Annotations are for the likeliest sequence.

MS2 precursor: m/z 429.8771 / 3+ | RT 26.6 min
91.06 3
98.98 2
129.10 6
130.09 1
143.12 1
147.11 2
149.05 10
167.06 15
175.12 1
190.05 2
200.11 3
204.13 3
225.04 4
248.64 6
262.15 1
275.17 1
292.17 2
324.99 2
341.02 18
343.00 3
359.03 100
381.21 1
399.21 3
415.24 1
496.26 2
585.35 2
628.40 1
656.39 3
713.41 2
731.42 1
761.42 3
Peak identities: {"175.12": "y1", "262.15": "y2", "399.21": "y3", "200.11": "y3(2+)", "496.26": "y4", "248.64": "y4(2+)", "190.05": "b1"}
Rank 1: (ac)-M(ox)YKPVDPHSR (90%)
Mods: acetylation on the N-terminus and oxidation on M1 | Elemental formula: C56H86N16O17S | Mass error: +1.3 ppm | Explained intensity: 9% | Cleavages seen: 5 of 9 | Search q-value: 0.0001 | Protein's organism: Mus musculus | Neutral mass: 1286.609 Da | Order not fixed by the main ion series: Y2-D6
Probable second peptide in the scan: MRALLAGK, 2+, precursor 430.26. Ions: y1 147.11, y2 204.13, y3 275.17, b5 585.35, b6 656.39, b7 713.41

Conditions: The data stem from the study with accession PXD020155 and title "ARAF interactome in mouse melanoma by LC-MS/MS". Sample source (organism): Mus musculus. Conditions of this sample: strain: NRAS-mutated mouse melanoma cells; material: cultured melanoma cells; medium: HAM F-12 with 10% fetal bovine serum; extract: anti-ARAF immunoprecipitation, on-bead tryptic digest. Proteolytic enzyme: trypsin. Fragmentation by HCD; spectra measured on Q Exactive HF-X.